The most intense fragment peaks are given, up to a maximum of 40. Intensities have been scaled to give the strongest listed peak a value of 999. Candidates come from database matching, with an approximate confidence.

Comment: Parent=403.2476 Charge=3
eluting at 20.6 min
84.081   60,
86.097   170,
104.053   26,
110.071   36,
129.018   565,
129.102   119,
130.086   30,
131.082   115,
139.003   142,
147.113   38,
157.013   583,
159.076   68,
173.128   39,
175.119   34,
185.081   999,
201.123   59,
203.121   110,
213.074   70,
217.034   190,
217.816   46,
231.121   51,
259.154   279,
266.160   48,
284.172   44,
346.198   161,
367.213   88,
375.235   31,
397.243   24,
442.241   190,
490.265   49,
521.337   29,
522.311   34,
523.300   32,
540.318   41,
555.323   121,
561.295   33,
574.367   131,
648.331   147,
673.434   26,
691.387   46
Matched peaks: 147.113 y(1)+; 284.172 y(2)+; 540.318 y(4)+; 442.241 b(4)+; 555.323 b(5)+; 129.102 y(1)-H2O+; 130.086 y(1)-NH3+; 266.160 y(2)-H2O+; 523.300 y(4)-NH3+; 375.235 y(6)-NH3++; 522.311 b(9)-H2O++; 397.243 precursor-H2O+++; 84.081 Imm-K-NH3; 86.097 Imm-L/I; 110.071 Imm-H
Assignment: RAVDLIQKHK
Certainty: 99%
PTMs: none | Calculated mass: 1206.7197 Da | Explained intensity: 20% | Backbone bonds with an ion: 5 of 9 | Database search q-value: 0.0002 | Neutral mass: 1206.721 Da | Order taken from the database: R1-D4, Q7-K8

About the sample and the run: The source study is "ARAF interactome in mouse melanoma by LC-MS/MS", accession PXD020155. Material from Mus musculus was analysed. Conditions of this sample: strain: NRAS-mutated mouse melanoma cells; material: cultured melanoma cells; medium: HAM F-12 with 10% fetal bovine serum; extract: anti-ARAF immunoprecipitation, on-bead tryptic digest. The proteins underwent trypsin digestion. Instrument and fragmentation method: Q Exactive HF-X, HCD.